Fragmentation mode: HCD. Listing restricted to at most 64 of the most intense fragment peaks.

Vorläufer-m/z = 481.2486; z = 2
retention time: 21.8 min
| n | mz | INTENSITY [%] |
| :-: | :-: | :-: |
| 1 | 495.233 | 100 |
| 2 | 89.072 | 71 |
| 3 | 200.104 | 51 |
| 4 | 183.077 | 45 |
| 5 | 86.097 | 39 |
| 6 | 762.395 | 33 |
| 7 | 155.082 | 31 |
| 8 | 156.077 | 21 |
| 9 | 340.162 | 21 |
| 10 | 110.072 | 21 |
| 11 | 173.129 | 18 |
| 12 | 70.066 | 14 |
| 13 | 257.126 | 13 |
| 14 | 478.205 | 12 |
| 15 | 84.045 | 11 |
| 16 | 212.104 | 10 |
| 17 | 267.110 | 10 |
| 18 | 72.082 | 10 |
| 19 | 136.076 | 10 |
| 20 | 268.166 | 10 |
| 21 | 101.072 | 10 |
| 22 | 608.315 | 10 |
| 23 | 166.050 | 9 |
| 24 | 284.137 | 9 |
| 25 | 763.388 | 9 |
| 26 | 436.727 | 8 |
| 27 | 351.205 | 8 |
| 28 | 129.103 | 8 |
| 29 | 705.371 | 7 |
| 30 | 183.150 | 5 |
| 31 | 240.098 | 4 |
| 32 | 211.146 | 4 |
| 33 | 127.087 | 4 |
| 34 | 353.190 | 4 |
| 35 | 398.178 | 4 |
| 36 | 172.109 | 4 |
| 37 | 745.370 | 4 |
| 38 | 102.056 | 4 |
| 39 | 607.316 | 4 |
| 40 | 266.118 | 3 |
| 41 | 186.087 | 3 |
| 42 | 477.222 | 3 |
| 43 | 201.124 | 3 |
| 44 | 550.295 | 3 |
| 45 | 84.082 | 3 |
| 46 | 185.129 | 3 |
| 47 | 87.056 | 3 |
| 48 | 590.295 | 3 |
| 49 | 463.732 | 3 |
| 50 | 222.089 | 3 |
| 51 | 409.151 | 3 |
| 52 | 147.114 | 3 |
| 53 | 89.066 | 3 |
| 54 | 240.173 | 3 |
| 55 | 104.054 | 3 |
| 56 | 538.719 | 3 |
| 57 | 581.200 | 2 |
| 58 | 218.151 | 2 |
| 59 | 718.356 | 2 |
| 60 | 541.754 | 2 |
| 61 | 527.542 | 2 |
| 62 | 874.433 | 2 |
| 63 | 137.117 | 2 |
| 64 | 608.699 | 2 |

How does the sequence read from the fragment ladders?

With m/z 481.2486 and charge 2+, the precursor has a neutral mass of 960.483 Da.

The y ladder begins at 19.018 (water plus a proton) and is read from the C-terminus:
y1 156.077: +137.059 = H
y2 284.137: +128.060 = Q
y3 398.178: +114.041 = N
y4 495.233: +97.055 = P
y5 608.315: +113.082 = L/I
y6 705.371: +97.056 = P
y7 762.395: +57.024 = G
Remaining mass between the last y ion and MH+: 199.09 = a gap that fits A + Q (order open)

For the b series, read from the N-terminus and start from a proton (1.007):
b2 200.104: +199.097 = a gap that fits A + Q (order open)
b3 257.126: +57.022 = G

Reading, N- to C-terminus: <gap 199.097>GPLPNQH (unresolved stretches are given as masses). Each L may be isoleucine.

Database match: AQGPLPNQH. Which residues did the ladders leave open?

AQ accounts for the 199.097 gap (calc. 199.096).
Calculated mass 960.478 Da; observed 960.483 Da.

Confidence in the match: near certain, 99%
Explained peaks: 70.07 is immonium P; 84.05 is immonium Q-NH3; 86.10 is immonium L/I; 87.06 is immonium N; 101.07 is immonium Q; 110.07 is immonium H; 127.09 is internal GP-CO; 155.08 is internal GP; 156.08 is y1; 172.11 is a2; 183.08 is b2-NH3; 183.15 is internal PL-CO; 186.09 is internal QG; 200.10 is b2; 211.15 is internal PL; 212.10 is internal PN; 240.10 is b3-NH3; 257.13 is b3; 267.11 is y2-NH3; 268.17 is internal GPL; 284.14 is y2; 340.16 is internal PNQ; 353.19 is y6^2; 398.18 is y3; 477.22 is y4-H2O; 478.21 is y4-NH3; 495.23 is y4; 608.32 is y5; 705.37 is y6; 745.37 is y7-NH3; 762.40 is y7